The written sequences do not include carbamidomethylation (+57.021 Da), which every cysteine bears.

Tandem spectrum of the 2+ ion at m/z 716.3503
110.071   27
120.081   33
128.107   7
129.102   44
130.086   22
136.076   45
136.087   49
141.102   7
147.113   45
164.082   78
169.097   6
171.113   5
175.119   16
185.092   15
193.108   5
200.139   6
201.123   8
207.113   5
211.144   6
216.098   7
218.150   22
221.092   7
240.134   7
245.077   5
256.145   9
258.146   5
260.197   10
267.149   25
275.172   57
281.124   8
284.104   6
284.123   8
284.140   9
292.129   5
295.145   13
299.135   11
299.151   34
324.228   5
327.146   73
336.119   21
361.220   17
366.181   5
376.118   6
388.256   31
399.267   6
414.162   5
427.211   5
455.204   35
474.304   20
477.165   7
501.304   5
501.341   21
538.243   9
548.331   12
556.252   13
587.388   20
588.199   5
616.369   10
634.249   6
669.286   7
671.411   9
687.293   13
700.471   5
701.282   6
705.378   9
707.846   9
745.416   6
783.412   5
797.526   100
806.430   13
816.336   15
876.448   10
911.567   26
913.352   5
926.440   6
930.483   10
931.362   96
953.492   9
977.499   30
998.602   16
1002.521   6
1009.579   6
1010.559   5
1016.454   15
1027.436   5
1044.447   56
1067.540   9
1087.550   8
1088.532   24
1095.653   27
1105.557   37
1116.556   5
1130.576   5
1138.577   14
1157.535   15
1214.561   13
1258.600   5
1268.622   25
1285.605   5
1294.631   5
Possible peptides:
  [Delta:H(2)C(2)]-HYQTMEDLLGAK, 0.80
Neutral mass: 1430.686 Da
Matched peaks:
imm. H 110.071
y1-H2O 129.102
y1-NH3 130.086
imm. Y 136.076
a1 136.087
y1 147.113
b1 164.082
internal-LG 171.113
y2-H2O 200.139
y2-NH3 201.123
y2 218.150
internal-ED 245.077
y3-NH3 258.146
y3 275.172
internal-YQ 292.129
a2 299.151
b2 327.146
internal-MED 376.118
y4 388.256
a3 427.211
b3 455.204
internal-TMED 477.165
y5 501.341
b4-H2O 538.243
b4 556.252
y6 616.369
b5-H2O 669.286
b5 687.293
y7 745.416
b6 816.336
y8 876.448
b7-H2O 913.352
b7 931.362
y9 977.499
a8 1016.454
b8 1044.447
y10-H2O 1087.550
y10-NH3 1088.532
y10 1105.557
b9 1157.535
b10 1214.561
y11 1268.622

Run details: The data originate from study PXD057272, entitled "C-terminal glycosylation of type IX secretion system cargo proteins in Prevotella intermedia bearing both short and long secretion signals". Taxonomy: Prevotella intermedia ATCC 25611 = DSM 20706. Experimental condition: strain: ATCC 25611; medium: brain-heart infusion and tryptic soy broth with hemin, vitamin K and cysteine; time: 24 h growth. The digestion used trypsin. Run on Orbitrap Fusion Lumos.